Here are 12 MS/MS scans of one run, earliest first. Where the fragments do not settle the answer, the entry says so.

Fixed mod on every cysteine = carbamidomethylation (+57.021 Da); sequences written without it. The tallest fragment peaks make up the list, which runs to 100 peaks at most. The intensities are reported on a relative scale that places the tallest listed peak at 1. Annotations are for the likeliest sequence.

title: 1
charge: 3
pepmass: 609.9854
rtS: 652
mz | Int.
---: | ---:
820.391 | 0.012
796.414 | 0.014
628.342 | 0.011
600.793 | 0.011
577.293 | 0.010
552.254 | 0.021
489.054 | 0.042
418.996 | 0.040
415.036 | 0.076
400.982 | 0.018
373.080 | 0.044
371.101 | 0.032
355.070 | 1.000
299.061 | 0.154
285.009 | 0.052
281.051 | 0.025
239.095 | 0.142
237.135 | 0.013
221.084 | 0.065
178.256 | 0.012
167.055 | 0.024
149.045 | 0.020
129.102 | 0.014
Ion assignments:
ion	m/z
y13²⁺	796.414
b2	237.135
Candidate peptides:
1. VHSHQIELTKDHVER - about even

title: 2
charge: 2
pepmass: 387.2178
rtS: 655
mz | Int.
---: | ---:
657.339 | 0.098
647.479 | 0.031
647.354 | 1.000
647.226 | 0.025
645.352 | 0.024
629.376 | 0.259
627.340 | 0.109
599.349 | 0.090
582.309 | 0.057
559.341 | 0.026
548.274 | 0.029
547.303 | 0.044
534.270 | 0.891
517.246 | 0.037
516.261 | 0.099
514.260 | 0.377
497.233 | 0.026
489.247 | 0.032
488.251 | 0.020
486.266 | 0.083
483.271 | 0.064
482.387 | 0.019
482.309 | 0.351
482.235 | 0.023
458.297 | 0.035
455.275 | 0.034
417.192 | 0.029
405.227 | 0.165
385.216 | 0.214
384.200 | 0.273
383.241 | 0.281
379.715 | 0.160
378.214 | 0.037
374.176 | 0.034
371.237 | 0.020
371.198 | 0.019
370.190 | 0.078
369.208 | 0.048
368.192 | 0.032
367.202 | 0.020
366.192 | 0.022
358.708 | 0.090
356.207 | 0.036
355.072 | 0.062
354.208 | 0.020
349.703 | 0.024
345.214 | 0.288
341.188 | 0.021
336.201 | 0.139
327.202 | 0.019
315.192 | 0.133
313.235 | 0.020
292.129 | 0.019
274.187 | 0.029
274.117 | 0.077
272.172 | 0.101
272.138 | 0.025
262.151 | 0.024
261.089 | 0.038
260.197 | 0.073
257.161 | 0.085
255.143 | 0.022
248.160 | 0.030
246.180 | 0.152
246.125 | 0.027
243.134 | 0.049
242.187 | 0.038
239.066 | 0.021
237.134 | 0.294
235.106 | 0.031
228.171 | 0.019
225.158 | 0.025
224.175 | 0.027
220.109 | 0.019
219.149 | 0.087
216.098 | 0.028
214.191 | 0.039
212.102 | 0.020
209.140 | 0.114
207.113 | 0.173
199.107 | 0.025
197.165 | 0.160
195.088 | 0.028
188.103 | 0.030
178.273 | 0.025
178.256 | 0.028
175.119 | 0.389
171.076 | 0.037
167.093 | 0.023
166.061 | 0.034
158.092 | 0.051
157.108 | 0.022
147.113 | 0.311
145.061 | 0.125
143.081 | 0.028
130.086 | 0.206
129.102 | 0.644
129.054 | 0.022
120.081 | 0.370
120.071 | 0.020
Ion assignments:
ion	m/z
y1	147.113
y2	246.180
y3	383.241
y4	482.309
y5	629.376
y5²⁺	315.192
y6²⁺	358.708
b2	145.061
b3	292.129
y1-H2O	129.102
y1-NH3	130.086
y2-H2O	228.171
y6-H2O²⁺	349.703
b3-H2O	274.117
parent-H2O²⁺	378.214
internal VHV	336.201
internal FVH	384.200
internal FVHV	483.271
immonium F	120.081
Candidate peptides:
1. GSFVHVK - almost certain
Precursor mass error: -2.7 ppm
Explained intensity: 34%
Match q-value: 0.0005
Protein's organism: Mus musculus

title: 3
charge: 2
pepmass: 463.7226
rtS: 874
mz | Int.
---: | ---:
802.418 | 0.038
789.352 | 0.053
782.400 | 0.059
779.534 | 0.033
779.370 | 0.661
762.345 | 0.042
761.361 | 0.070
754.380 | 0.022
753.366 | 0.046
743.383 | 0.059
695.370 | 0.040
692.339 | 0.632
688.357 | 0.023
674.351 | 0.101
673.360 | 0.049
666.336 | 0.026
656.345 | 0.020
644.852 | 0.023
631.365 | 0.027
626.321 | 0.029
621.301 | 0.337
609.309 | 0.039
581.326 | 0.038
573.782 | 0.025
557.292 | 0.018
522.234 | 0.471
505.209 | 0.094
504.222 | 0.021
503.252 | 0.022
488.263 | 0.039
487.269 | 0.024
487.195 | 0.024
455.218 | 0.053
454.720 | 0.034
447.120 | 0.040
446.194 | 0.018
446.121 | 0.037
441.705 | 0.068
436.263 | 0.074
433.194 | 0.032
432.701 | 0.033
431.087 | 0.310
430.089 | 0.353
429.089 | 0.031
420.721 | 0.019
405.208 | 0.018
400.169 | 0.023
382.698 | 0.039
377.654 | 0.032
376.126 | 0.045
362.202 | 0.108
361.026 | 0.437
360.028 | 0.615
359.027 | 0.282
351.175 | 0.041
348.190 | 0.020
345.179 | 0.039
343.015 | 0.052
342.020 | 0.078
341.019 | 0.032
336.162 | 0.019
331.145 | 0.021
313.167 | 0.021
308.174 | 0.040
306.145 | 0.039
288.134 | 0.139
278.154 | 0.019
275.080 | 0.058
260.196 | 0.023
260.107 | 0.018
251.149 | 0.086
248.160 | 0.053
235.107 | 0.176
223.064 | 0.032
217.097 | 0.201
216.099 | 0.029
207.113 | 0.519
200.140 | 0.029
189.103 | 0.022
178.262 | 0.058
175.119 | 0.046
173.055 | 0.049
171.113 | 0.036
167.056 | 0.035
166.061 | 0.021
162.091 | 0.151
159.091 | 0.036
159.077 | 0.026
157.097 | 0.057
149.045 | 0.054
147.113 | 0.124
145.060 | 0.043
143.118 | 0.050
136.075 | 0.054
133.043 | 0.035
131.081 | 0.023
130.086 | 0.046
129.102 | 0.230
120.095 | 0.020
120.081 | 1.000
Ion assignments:
ion	m/z
y1	147.113
y2	248.160
y3	362.202
y4	522.234
y5	621.301
y6	692.339
y7	779.370
b2	235.107
b3	306.145
b4	405.208
y1-H2O	129.102
y1-NH3	130.086
y3-NH3	345.179
y4-H2O	504.222
y4-NH3	505.209
y7-H2O	761.361
y7-NH3	762.345
b2-H2O	217.097
b3-H2O	288.134
a2	207.113
parent-H2O²⁺	454.720
internal SA-CO	131.081
internal AV-CO	143.118
internal SA	159.077
internal AV	171.113
internal NT	216.099
internal VC	260.107
internal CN	275.080
internal AVC	331.145
internal CNT	376.126
immonium F	120.081
immonium C(cam)	133.043
Candidate peptides:
1. FSAVCNTK - almost certain
Precursor mass error: -2.3 ppm
Explained intensity: 54%
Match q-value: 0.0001
Protein's organism: Mus musculus

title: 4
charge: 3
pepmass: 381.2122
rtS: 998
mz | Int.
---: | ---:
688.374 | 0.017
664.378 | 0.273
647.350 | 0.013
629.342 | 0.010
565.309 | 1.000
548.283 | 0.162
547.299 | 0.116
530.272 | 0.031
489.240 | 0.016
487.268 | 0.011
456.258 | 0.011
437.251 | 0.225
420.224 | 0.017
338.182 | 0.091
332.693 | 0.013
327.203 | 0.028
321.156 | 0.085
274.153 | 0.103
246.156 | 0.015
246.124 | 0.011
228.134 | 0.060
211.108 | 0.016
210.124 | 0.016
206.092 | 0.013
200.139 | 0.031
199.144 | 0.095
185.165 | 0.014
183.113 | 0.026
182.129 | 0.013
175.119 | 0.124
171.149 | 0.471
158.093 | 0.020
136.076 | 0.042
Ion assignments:
ion	m/z
y1	175.119
y2	246.156
b3²⁺	210.124
b4	548.283
y1-NH3	158.093
b4-H2O	530.272
immonium Y	136.076
Candidate peptides:
1. YRVETVFAR with an M+1 precursor - less likely
2. RDVPPDTITK - less likely
Another sequence also explains some of the peaks.

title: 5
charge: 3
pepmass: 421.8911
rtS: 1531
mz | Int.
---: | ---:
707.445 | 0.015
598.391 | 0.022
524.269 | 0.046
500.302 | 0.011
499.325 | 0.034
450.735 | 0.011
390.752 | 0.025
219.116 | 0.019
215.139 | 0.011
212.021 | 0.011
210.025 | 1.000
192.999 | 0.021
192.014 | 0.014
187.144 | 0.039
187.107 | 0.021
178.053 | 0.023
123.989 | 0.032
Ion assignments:
ion	m/z
a2	187.107
Candidate peptides:
1. DVVSNKELMTK - about even

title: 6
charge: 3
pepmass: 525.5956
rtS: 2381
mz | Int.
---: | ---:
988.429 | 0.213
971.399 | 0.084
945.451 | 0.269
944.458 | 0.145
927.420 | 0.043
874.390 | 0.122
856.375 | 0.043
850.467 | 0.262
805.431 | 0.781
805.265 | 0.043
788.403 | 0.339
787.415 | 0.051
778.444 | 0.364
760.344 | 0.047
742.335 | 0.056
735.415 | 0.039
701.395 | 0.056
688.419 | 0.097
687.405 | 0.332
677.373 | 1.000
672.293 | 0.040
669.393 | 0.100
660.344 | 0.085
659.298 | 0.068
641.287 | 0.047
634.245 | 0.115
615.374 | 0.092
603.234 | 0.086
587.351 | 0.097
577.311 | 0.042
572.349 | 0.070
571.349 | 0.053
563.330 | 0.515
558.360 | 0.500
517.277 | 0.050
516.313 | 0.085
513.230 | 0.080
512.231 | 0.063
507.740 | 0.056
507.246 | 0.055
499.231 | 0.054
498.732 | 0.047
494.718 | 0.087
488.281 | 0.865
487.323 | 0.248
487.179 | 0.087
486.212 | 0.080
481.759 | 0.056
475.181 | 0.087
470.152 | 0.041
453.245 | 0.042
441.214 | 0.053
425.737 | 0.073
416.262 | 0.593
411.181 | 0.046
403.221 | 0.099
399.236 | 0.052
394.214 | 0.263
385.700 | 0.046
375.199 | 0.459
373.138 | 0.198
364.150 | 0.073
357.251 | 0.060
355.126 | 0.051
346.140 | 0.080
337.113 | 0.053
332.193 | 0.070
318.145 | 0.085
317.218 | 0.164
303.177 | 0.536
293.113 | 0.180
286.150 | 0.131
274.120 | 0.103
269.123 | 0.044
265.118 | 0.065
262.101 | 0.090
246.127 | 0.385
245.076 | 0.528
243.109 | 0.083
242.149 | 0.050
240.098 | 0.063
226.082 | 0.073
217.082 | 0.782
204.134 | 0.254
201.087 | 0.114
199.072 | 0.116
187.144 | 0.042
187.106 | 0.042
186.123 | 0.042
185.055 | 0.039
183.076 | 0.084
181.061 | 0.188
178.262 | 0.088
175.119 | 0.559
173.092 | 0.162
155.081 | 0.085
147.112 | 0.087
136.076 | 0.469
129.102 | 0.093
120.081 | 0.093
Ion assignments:
ion	m/z
y1	175.119
y3	375.199
y4	488.281
y5	587.351
y6	701.395
b2	274.120
b3	411.181
b4	512.231
b5	659.298
b6	760.344
b7	874.390
b8	988.429
b8²⁺	494.718
y2-H2O	286.150
b5-H2O	641.287
b6-H2O	742.335
b7-H2O	856.375
b8-NH3	971.399
a2	246.127
immonium F	120.081
Candidate peptides:
1. CLHTFTNNVIAER - almost certain
Precursor mass error: -1.4 ppm
Explained intensity: 22%
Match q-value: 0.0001
Probable co-eluting peptide: DEQNFLQR, charge 2, m/z 525.25; its peaks: b2 245.076, y2 303.177, b3 373.138, y3 416.262, b4 487.179, y4 563.330, b5 634.245, y5 677.373, y6 805.431

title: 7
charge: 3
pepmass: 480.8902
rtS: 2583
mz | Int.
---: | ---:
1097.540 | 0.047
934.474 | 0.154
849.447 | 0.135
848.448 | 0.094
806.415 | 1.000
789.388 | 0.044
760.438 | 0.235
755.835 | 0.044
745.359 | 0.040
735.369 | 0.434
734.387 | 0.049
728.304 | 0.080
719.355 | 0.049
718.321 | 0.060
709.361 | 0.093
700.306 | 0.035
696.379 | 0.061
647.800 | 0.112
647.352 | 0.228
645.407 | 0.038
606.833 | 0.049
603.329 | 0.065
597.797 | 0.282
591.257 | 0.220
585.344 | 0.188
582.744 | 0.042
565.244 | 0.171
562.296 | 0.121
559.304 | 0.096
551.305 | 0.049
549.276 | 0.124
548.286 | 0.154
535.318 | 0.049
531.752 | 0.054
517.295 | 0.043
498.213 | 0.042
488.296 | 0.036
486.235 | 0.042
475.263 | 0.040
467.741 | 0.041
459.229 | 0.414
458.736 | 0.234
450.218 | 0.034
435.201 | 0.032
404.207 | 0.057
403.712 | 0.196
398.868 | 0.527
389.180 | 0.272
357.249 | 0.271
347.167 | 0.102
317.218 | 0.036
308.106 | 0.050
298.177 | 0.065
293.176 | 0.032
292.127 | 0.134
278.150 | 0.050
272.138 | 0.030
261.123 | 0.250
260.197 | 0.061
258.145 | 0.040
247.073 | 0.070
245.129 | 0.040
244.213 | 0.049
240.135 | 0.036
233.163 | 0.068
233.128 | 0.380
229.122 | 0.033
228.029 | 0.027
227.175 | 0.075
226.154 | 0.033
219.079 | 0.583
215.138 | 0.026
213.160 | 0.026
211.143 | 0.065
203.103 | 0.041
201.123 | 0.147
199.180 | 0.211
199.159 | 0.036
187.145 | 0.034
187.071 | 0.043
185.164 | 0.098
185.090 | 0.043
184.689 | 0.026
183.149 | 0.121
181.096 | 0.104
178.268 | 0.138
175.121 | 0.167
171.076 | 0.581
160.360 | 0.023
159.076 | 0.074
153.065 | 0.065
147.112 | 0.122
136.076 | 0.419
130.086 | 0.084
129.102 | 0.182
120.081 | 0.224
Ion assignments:
ion	m/z
y1	175.121
y3	347.167
y4	475.263
y5	562.296
y6	709.361
y7	806.415
y7²⁺	403.712
y8	934.474
y8²⁺	467.741
y9	1097.540
y9²⁺	549.276
y10²⁺	597.797
y10³⁺	398.868
b2	247.073
y2-H2O	272.138
y7-NH3	789.388
y8-H2O²⁺	458.736
y8-NH3²⁺	459.229
a2	219.079
internal PYQ	389.180
internal PYQP	486.235
immonium F	120.081
immonium Y	136.076
Candidate peptides:
1. DMPYQPFSKGDR - almost certain
Precursor mass error: -1.1 ppm
Explained intensity: 42%
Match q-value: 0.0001
Protein's organism: Mus musculus

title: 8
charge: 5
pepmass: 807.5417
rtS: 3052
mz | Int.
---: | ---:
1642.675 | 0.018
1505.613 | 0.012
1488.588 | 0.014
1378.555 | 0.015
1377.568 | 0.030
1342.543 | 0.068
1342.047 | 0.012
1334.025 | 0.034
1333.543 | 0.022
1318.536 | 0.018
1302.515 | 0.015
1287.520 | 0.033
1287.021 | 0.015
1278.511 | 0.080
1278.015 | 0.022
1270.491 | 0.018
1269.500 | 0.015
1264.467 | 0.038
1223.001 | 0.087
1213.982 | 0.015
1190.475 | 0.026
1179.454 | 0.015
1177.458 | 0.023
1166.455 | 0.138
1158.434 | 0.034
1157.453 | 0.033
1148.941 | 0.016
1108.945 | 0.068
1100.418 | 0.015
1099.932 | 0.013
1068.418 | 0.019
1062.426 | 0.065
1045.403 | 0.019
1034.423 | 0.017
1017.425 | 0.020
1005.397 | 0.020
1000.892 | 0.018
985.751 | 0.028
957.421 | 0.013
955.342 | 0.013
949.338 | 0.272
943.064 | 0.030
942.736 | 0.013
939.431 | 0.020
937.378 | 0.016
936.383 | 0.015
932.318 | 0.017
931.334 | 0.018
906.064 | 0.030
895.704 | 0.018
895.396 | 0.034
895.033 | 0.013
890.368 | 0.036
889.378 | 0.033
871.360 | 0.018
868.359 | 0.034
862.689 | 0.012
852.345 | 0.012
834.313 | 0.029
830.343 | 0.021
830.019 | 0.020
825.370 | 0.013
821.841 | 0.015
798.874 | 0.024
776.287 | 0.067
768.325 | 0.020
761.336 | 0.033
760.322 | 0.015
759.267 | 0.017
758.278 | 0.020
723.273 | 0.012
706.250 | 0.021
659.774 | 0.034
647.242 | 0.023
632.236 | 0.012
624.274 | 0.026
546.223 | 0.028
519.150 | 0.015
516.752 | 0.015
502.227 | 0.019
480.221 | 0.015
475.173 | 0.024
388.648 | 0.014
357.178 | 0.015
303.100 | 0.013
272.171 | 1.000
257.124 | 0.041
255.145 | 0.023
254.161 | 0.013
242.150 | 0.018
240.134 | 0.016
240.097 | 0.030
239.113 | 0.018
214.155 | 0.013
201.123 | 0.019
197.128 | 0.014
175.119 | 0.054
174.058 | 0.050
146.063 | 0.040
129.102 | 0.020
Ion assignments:
ion	m/z
y1	175.119
y2	272.171
y9²⁺	516.752
y14²⁺	768.325
y17²⁺	957.421
y22³⁺	830.019
y23³⁺	868.359
y24³⁺	906.064
b1	174.058
b2	303.100
b4	546.223
b5	706.250
b6	834.313
b7	949.338
b7²⁺	475.173
b8	1062.426
b9	1190.475
b10	1318.536
b10²⁺	659.774
b21³⁺	862.689
y2-H2O	254.161
y2-NH3	255.145
b7-H2O	931.334
b7-NH3	932.318
b8-NH3	1045.403
b15-H2O²⁺	937.378
a1	146.063
a8	1034.423
internal LS	201.123
internal IQ-CO	214.155
internal IQ	242.150
internal QQ	257.124
internal QDI	357.178
internal HVQD	480.221
internal DCQD	519.150
Candidate peptides:
1. [+42.0106]-MEKDCQDIQQLDSEENDHQLSGDDEHGSHVQDPR - almost certain
Precursor mass error: -0.0 ppm
Explained intensity: 55%
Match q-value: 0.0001
Protein's organism: Mus musculus

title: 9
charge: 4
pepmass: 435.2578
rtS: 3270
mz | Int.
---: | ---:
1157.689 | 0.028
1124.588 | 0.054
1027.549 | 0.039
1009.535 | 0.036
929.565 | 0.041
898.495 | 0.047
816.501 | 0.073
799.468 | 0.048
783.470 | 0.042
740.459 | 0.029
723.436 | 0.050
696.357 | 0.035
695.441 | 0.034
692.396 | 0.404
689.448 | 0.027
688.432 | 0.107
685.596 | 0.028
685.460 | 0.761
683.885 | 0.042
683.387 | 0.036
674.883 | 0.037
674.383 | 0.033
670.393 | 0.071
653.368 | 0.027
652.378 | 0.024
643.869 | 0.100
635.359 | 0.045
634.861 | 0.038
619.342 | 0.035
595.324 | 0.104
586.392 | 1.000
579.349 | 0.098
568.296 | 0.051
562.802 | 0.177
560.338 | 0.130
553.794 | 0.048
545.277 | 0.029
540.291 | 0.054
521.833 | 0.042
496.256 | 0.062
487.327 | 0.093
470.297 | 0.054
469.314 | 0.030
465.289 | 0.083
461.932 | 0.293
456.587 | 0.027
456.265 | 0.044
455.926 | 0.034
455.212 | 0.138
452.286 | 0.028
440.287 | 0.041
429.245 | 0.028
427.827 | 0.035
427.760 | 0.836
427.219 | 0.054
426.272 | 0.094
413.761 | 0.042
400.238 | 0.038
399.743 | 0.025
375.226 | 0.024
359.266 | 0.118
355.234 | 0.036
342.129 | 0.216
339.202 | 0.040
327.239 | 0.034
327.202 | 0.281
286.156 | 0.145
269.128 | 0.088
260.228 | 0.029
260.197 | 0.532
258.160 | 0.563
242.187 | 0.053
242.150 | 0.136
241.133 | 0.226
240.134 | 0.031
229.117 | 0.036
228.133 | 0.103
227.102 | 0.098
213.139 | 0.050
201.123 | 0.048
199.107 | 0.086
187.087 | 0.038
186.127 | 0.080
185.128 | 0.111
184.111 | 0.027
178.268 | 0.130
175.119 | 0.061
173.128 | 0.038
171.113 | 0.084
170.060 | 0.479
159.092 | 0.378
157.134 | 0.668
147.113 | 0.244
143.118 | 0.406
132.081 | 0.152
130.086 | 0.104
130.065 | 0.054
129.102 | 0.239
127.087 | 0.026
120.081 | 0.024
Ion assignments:
ion	m/z
y1	147.113
y2	260.197
y3	375.226
y5	560.338
y6	688.432
y7	816.501
y8²⁺	465.289
y9²⁺	521.833
y10	1157.689
y10²⁺	579.349
y11²⁺	643.869
y12²⁺	692.396
y12³⁺	461.932
b2	185.128
b3	242.150
b4	355.234
b5	452.286
b7	696.357
y1-H2O	129.102
y1-NH3	130.086
y2-H2O	242.187
y7-NH3	799.468
y7-H2O²⁺	399.743
y7-NH3²⁺	400.238
y11-H2O²⁺	634.861
y11-NH3²⁺	635.359
y12-H2O²⁺	683.387
y12-NH3²⁺	683.885
a2	157.134
a4	327.239
internal PED	342.129
internal KGKD	429.245
internal LPED	455.212
internal PEDLI	568.296
Candidate peptides:
1. AIGLPEDLIQKGKDIK - almost certain
Precursor mass error: -0.9 ppm
Explained intensity: 34%
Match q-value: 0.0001
Protein's organism: Mus musculus

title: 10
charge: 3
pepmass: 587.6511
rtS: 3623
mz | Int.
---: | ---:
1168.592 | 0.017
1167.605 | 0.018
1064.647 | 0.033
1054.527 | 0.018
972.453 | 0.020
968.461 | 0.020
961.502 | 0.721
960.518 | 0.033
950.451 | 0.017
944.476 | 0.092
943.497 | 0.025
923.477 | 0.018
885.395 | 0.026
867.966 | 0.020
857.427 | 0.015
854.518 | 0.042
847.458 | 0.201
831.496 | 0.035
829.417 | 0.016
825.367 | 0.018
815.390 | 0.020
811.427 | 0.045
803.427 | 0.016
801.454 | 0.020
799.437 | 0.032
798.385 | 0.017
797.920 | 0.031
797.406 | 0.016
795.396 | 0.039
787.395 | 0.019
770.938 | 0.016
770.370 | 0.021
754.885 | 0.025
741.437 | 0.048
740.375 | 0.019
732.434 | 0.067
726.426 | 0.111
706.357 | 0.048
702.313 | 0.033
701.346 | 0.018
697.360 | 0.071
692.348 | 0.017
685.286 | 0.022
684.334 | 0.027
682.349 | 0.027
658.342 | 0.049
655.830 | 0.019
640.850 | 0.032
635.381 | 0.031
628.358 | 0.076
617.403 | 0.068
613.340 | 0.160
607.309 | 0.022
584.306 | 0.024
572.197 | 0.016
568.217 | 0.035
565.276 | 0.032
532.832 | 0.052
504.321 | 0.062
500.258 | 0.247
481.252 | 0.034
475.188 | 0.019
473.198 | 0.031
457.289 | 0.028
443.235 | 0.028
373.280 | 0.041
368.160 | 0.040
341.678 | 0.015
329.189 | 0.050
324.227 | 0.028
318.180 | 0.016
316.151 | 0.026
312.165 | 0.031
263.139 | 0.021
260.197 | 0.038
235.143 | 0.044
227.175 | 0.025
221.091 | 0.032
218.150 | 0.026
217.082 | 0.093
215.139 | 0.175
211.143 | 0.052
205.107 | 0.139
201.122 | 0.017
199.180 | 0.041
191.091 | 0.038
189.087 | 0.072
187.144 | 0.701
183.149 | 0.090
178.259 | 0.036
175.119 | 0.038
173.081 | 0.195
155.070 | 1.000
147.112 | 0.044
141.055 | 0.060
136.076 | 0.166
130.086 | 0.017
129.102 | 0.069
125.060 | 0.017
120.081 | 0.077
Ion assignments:
ion	m/z
y1	147.112
y2	218.150
y6	658.342
y7	795.396
y8	923.477
y9	1054.527
y10	1167.605
y10²⁺	584.306
y11²⁺	640.850
y13²⁺	770.938
y14²⁺	799.437
b2	221.091
b3	368.160
b4	481.252
y1-H2O	129.102
y1-NH3	130.086
y2-NH3	201.122
immonium F	120.081
immonium Y	136.076
Candidate peptides:
1. YGFLLLMKHPDVEAK - highly likely
Precursor mass error: -0.9 ppm
Explained intensity: 11%
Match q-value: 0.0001
Probable co-eluting peptide: TLDNDIMLIK, charge 2, m/z 588.32; its peaks: b2 215.139, y2 260.197, y3 373.280, y4 504.321, y5 617.403, y6 732.434, y8 961.502

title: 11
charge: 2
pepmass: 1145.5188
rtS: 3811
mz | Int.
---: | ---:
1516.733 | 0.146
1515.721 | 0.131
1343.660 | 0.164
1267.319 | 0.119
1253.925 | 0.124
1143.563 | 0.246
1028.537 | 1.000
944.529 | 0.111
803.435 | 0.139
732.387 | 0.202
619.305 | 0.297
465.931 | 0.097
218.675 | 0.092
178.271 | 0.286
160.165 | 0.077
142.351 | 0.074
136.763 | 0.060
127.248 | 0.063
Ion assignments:
ion	m/z
y5	619.305
y6	732.387
y9	1028.537
y10	1143.563
y14	1515.721
y14 isotope	1516.733
Candidate peptides:
1. VSTDGAEDGDSLDPQALSEEVR - highly likely
Precursor mass error: -0.6 ppm
Explained intensity: 59%
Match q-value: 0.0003
Protein's organism: Mus musculus

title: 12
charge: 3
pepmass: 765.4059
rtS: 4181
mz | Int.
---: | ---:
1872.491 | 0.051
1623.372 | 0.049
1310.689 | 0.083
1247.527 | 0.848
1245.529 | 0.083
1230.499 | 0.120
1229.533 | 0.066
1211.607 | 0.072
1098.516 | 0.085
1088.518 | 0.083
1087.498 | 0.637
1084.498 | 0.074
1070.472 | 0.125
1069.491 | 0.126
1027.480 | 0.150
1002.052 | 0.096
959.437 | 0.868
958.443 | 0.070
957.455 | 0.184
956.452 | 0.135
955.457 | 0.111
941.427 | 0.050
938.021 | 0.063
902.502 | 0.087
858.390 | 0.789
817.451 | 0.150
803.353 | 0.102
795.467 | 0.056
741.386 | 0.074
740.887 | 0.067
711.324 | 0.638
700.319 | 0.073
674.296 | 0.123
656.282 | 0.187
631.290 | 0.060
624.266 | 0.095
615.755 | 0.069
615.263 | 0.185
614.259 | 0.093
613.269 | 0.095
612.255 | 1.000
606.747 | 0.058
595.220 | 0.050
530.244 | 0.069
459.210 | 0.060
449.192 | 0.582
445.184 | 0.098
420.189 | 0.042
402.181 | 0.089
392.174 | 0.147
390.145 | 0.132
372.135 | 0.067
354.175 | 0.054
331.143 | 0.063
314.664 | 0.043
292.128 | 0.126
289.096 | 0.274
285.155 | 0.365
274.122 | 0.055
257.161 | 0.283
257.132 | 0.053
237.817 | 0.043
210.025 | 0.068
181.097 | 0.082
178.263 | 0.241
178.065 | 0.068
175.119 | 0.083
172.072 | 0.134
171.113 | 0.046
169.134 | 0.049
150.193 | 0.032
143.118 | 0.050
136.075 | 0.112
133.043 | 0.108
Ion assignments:
ion	m/z
y1	175.119
y10	1027.480
y11	1098.516
y12	1211.607
y16²⁺	817.451
y18²⁺	902.502
y19²⁺	938.021
y20²⁺	1002.052
b2	292.128
b3	420.189
b2-H2O	274.122
b3-H2O	402.181
immonium Y	136.075
Candidate peptides:
1. YQQAGLPLIVLAGKEYGSGSSR - highly likely
Precursor mass error: -4.7 ppm
Explained intensity: 10%
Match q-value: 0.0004
Protein's organism: Mus musculus

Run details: The sample was obtained from Mus musculus. 80S monosomes isolated; proteins extracted in urea buffer, trypsin digested, desalted on tC18 Sep-Pak; nanoLC (Easy-nLC 1200, PepMap C18 trap and 25 cm analytical column) coupled to Orbitrap Fusion Lumos. Sample conditions: material: liver; time: adult; extract: 80S ribosome (monosome) proteins. Proteins were cut into peptides with trypsin. The fragmentation method was HCD, and the measurements were made on Orbitrap Fusion Lumos.